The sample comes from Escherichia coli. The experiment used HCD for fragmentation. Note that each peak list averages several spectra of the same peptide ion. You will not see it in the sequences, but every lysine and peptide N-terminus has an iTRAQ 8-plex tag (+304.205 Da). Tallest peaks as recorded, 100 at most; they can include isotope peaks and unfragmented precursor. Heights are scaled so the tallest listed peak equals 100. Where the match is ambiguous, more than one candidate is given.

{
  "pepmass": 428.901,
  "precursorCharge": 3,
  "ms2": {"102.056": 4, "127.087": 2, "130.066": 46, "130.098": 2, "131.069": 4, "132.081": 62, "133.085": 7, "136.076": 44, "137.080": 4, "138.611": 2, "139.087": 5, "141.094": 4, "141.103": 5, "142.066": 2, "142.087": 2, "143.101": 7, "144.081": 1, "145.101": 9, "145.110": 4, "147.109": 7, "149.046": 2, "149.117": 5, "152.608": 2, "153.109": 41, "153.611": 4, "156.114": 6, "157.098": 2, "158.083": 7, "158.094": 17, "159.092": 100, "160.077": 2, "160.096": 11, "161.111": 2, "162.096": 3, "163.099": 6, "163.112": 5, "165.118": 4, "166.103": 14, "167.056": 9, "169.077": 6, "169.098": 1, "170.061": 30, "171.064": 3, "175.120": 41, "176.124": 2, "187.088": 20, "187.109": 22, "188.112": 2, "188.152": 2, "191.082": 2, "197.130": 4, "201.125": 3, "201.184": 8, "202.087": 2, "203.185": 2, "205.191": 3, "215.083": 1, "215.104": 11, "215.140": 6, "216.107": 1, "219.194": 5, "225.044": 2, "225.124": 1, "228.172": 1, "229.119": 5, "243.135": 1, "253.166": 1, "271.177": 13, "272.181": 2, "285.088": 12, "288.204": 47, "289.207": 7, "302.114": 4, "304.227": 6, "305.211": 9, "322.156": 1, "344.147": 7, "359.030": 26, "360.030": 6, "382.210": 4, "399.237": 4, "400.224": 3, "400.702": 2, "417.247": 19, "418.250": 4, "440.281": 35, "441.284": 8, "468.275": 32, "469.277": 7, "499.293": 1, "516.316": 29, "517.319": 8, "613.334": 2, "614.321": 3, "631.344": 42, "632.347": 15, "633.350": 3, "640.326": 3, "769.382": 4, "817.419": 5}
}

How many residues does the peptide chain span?
It contains 7 residues.

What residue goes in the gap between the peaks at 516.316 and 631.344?
Taking the difference yields 115.028, in agreement with aspartate (D), residue mass 115.027.

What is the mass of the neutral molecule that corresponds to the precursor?
That works out to 1283.681 Da: (m/z − 1.00728) × 3.

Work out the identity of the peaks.
175.12 is y1 | 288.20 is y2 | 417.25 is y3 | 516.32 is y4 | 631.34 is y5 | 817.42 is y6 | 468.28 is b1 | 769.38 is b3 | 158.09 is y1-NH3 | 271.18 is y2-NH3 | 399.24 is y3-H2O | 400.22 is y3-NH3 | 499.29 is y4-NH3 | 613.33 is y5-H2O | 614.32 is y5-NH3 | 400.70 is y6-NH3++ | 440.28 is a1 | 187.11 is internal DV-CO | 201.13 is internal VE-CO | 215.10 is internal DV | 215.14 is internal EL-CO | 225.12 is internal EL-H2O | 229.12 is internal VE | 243.14 is internal EL | 302.11 is internal WD | 344.15 is internal DVE | 102.06 is Imm-E | 136.08 is Imm-Y | 159.09 is Imm-W | 305.21 is whole tag | 137.08 is Imm-Y isotope | 160.10 is Imm-W isotope | 176.12 is y1 isotope | 188.11 is internal DV-CO isotope | 216.11 is internal DV isotope | 272.18 is y2-NH3 isotope | 289.21 is y2 isotope | 418.25 is y3 isotope | 441.28 is a1 isotope | 469.28 is b1 isotope | 517.32 is y4 isotope | 632.35 is y5 isotope | 633.35 is y5 2nd isotope

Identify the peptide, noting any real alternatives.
{"YWDVELR": 0.99}